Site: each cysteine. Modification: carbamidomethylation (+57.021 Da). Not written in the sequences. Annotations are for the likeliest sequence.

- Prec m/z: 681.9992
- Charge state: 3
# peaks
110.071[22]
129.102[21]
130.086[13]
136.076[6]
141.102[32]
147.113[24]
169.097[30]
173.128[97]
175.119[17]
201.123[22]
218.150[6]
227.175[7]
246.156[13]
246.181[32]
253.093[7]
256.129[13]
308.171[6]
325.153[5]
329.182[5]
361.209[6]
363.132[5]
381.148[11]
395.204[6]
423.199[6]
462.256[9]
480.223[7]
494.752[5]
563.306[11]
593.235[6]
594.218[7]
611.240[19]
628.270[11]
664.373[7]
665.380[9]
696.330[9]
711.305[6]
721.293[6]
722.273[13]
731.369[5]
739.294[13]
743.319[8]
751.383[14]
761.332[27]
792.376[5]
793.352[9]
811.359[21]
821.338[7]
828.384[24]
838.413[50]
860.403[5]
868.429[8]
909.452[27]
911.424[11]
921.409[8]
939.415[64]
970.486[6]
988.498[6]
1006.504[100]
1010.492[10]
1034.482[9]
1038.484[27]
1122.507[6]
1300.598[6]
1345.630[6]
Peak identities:
y1	147.113
y2	246.181
y3	361.209
y4	462.256
y5	563.306
y7	751.383
y8	838.413
y9	909.452
y10	1006.504
b2	201.123
b3	329.182
b6	696.330
b7	811.359
b8	939.415
b9	1038.484
y1-H2O	129.102
y1-NH3	130.086
y10-H2O	988.498
y10-H2O++	494.752
b7-H2O	793.352
b8-H2O	921.409
a2	173.128
a8	911.424
a9	1010.492
internal PA-CO	141.102
internal PA	169.097
internal HD	253.093
internal PAS	256.129
internal HDQ	381.148
internal HDQV	480.223
imm H	110.071
Leading candidate: SIQTEHDQVPASSTTTDVK (very high)
Modified residues: none
Formula: C84H138N24O35
Precursor error: +0.1 ppm
Matched intensity: 71%
Cleavages seen: 14 of 18
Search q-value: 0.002
Peptide ends: one end was not made by the enzyme

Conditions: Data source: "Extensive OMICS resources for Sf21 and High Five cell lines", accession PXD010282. Species in the dataset: Spodoptera frugiperda and Trichoplusia ni. Recorded for this sample: strain: Sf21; material: cells; extract: tryptic peptides, high pH reversed-phase prefractionated; method: MaxQuant Andromeda peak list, HCD FTMS. enzyme=trypsin. Multiply charged fragments may be listed at their singly charged m/z, since the data were charge-deconvoluted.